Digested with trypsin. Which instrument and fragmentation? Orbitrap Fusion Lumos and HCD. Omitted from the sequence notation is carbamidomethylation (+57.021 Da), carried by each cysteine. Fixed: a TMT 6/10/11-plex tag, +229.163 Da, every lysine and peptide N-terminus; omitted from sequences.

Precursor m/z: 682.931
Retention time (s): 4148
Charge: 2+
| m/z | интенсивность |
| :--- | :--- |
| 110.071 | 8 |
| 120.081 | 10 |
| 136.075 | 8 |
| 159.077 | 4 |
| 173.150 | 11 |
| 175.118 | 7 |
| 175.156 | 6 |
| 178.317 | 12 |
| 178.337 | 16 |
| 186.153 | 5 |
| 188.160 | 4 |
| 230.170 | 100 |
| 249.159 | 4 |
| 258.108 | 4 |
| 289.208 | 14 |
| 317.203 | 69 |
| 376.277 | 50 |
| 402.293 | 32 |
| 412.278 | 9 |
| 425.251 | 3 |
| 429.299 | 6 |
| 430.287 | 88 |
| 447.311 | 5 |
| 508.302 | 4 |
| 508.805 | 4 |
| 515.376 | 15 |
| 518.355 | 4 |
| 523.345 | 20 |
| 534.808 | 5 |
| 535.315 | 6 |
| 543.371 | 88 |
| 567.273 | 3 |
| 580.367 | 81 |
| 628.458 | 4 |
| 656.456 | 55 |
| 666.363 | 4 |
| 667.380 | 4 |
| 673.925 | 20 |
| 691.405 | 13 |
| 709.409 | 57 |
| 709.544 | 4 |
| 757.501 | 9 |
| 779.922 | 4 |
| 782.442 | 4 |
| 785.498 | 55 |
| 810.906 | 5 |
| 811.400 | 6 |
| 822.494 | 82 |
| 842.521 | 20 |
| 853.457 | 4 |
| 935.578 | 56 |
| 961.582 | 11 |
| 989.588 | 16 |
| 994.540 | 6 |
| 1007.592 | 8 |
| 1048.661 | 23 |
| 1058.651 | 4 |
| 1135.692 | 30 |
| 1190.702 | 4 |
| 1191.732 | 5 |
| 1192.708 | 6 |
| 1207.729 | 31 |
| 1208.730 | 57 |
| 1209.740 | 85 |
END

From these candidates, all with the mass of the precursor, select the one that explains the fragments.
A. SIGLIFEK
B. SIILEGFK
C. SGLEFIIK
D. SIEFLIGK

Which one? B, SIILEGFK.

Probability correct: 0.99
Annotation:
| m/z | ion |
|---|---|
| 120.081 | immonium F |
| 230.170 | cleaved tag |
| 289.208 | a1 |
| 317.203 | b1 |
| 376.277 | y1 |
| 402.293 | a2 |
| 412.278 | b2-H2O |
| 430.287 | b2 |
| 515.376 | a3 |
| 523.345 | y2 |
| 543.371 | b3 |
| 580.367 | y3 |
| 628.458 | a4 |
| 656.456 | b4 |
| 673.925 | p-H2O 2+ |
| 691.405 | y4-H2O |
| 709.409 | y4 |
| 757.501 | a5 |
| 785.498 | b5 |
| 822.494 | y5 |
| 842.521 | b6 |
| 935.578 | y6 |
| 989.588 | b7 |
| 1048.661 | y7 |